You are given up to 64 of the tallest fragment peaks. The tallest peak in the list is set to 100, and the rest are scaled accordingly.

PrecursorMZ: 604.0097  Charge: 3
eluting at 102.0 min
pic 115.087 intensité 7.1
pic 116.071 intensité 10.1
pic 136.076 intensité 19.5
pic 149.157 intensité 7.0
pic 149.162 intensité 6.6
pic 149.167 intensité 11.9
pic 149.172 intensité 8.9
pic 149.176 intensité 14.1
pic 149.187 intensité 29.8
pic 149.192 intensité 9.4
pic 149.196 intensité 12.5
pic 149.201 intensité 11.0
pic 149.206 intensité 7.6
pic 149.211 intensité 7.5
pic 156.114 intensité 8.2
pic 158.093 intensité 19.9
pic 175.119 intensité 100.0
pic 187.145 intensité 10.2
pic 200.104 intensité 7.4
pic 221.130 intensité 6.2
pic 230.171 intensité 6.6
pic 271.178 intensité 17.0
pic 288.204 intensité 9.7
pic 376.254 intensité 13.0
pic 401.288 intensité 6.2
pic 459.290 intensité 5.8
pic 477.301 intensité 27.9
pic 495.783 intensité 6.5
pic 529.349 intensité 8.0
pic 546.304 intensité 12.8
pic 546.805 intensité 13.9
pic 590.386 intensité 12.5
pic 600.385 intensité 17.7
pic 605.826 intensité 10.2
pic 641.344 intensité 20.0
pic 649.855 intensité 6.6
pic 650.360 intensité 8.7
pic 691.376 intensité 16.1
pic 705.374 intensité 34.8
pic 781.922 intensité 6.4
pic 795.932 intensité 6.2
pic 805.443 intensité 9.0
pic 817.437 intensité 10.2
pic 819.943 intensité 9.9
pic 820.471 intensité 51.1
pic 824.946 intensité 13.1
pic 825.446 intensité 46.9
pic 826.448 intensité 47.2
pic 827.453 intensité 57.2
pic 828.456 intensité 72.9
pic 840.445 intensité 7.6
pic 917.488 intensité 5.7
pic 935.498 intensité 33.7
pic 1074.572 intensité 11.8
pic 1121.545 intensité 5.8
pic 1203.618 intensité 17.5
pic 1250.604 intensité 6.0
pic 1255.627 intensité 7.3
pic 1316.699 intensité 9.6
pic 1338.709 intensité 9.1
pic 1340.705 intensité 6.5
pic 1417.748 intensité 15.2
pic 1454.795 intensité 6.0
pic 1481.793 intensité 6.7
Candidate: (tmtpro)-ATIERDGYAQILR
Probability correct: 99%
PTMs: a TMTpro tag on the N-terminus; Elemental formula: C73[13C]7H133N21[15N]2O24; Calculated monoisotopic mass: 1809.0069 Da; Error: +0.2 ppm; Matched intensity: 48%; Bonds covered: 11 of 12; Protein: Aconitate hydratase, mitochondrial (Aco2, Q99KI0); Position in protein: 425-437; Species: Mus musculus; Order not fixed by the main ion series: G7-Y8
Fragment matches:
y1 175.119
y2 288.204
y3 401.288
y4 529.349
y5 600.385
y7 820.471
y8 935.498
y9²⁺ 546.304
b1 376.254
b2 477.301
b3 590.386
b6²⁺ 495.783
b8²⁺ 605.826
b9²⁺ 641.344
b10²⁺ 705.374
y1-NH3 158.093
y2-NH3 271.178
y8-H2O 917.488
y9-NH3 1074.572
y10-NH3 1203.618
y11-NH3 1316.699
y12-NH3 1417.748
b2-H2O 459.290
int(AQ) 200.104
imm(Y) 136.076
y9²⁺ 13C 546.805

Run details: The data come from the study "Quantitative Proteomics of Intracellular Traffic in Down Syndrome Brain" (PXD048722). Source organism: Mus musculus. Conditions of this sample: strain: Ts65Dn x B6C3F1 offspring; material: cerebral cortex synaptic fraction; extract: Triton-insoluble synaptic fraction. The protease here was trypsin. Instrument = Orbitrap Fusion.